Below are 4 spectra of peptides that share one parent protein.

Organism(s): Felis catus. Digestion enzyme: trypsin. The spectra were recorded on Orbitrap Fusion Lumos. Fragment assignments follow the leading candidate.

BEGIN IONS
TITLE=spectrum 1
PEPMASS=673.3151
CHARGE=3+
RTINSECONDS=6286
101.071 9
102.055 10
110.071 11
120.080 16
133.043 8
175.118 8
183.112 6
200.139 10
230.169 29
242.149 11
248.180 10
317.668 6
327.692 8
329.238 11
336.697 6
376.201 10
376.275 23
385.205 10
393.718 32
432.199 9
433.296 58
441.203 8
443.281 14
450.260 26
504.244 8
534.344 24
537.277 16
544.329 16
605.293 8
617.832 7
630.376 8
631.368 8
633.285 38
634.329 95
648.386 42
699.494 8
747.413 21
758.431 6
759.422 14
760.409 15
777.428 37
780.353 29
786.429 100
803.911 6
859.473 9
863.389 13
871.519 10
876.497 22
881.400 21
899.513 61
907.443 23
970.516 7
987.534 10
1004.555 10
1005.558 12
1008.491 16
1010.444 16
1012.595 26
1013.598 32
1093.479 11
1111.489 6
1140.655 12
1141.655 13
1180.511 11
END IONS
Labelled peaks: 101.071 [immonium Q] | 102.055 [immonium E] | 120.080 [immonium F] | 133.043 [immonium C(cam)] | 175.118 [y1] | 230.169 [whole tag] | 317.668 [y5^2] | 504.244 [b2] | 537.277 [y4] | 605.293 [a3] | 633.285 [b3] | 634.329 [y5] | 747.413 [y6] | 780.353 [b4] | 863.389 [b5-H2O] | 881.400 [b5] | 907.443 [y7] | 1008.491 [y8] | 1010.444 [b6] | 1093.479 [b7-H2O] | 1111.489 [b7]
Potential peptides: {"(tmt)-NC(cam)EFTETC(cam)LPSQFR": "very strong, 99%"}
Apparently also in the isolation window: (tmt)-VNTQNLLQVENTGK(tmt)/3 at m/z 672.72, with 376.275 [y1] | 433.296 [y2] | 443.281 [b2] | 534.344 [y3] | 544.329 [b3] | 648.386 [y4] | 777.428 [y5] | 786.429 [b5] | 876.497 [y6] | 899.513 [b6] | 1004.555 [y7] | 1012.595 [b7] | 1140.655 [b8]

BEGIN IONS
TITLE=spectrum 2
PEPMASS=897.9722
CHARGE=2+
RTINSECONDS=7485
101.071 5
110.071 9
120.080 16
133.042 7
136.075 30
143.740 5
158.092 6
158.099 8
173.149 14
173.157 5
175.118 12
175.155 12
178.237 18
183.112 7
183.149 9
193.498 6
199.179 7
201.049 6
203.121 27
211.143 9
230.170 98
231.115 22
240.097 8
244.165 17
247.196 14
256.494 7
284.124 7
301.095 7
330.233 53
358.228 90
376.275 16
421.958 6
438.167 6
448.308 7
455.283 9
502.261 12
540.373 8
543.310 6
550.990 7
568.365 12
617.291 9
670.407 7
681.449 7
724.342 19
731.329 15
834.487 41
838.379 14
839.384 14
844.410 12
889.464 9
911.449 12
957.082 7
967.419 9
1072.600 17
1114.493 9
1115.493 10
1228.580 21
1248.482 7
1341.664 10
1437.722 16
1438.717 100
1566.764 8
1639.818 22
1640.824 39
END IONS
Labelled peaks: 101.071 [immonium Q] | 120.080 [immonium F] | 136.075 [immonium Y] | 158.092 [y1-NH3] | 175.118 [y1] | 230.170 [whole tag] | 330.233 [a1] | 358.228 [b1] | 455.283 [b2] | 540.373 [a3] | 568.365 [b3] | 681.449 [b4] | 724.342 [y6] | 838.379 [y7] | 839.384 [y7+i] | 889.464 [precursor-NH3^2] | 967.419 [y8] | 1114.493 [y9] | 1115.493 [y9+i] | 1437.722 [y12]
Potential peptides: {"(tmt)-QPIIFENPMYASR": "very strong, 99%"}

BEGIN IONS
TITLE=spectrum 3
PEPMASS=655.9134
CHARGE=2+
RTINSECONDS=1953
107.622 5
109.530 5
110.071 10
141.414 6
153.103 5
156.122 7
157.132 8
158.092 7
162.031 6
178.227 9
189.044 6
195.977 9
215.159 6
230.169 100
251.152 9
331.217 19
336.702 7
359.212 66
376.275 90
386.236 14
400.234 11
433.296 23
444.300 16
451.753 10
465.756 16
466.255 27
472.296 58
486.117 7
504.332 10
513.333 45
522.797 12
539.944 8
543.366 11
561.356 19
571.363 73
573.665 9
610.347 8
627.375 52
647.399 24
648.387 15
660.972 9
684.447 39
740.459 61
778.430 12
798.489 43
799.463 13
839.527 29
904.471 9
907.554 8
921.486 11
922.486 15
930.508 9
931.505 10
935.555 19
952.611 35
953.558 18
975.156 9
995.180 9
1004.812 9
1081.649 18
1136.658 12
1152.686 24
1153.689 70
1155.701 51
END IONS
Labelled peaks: 110.071 [immonium H] | 230.169 [whole tag] | 331.217 [a1] | 359.212 [b1] | 376.275 [y1] | 444.300 [a2] | 472.296 [b2] | 513.333 [y2] | 543.366 [a3] | 571.363 [b3] | 610.347 [y3-NH3] | 627.375 [y3] | 647.399 [precursor-NH3^2] | 684.447 [b4] | 740.459 [y4] | 798.489 [b5] | 839.527 [y5] | 907.554 [a6] | 935.555 [b6] | 952.611 [y6]
Potential peptides: {"(tmt)-EIVINHK(tmt)": "very strong, 99%"}

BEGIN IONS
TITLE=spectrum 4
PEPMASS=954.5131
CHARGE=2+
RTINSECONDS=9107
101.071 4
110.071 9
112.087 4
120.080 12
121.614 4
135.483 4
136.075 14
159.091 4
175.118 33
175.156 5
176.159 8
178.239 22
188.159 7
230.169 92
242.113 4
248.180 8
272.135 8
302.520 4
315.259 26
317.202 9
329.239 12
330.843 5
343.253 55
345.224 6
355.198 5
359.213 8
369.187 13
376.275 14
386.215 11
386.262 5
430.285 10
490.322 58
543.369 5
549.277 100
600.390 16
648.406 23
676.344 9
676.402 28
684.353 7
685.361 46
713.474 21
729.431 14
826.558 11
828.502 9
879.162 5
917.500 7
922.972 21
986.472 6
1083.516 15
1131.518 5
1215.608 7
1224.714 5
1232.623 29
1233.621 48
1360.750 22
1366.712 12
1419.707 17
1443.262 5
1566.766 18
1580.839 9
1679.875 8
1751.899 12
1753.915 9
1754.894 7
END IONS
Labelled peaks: 112.087 [immonium R-NH3] | 120.080 [immonium F] | 136.075 [immonium Y] | 159.091 [immonium W] | 175.118 [y1] | 230.169 [whole tag] | 242.113 [internal PSG] | 272.135 [y2-NH3] | 315.259 [a1] | 343.253 [b1] | 355.198 [internal PSGI] | 369.187 [y3-NH3] | 386.215 [y3] | 490.322 [b2] | 549.277 [y4] | 648.406 [a3] | 676.402 [b3] | 917.500 [b6] | 1215.608 [y11-NH3] | 1232.623 [y11]
Potential peptides: {"(tmt)-IFWPSGITIDYPNR": "very strong, 99%"}
Apparently also in the isolation window: (tmt)-VTIGLLPWDGPGEGLR/2 at m/z 955.04, with 345.224 [y3] | 430.285 [b2] | 543.369 [b3] | 600.390 [b4] | 685.361 [y7] | 713.474 [b5] | 826.558 [b6] | 986.472 [y9] | 1083.516 [y10] | 1224.714 [b9] | 1366.712 [y13] | 1580.839 [y15]

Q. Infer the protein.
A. EGF-like domain-containing protein (LRP2, A0ABI8A380).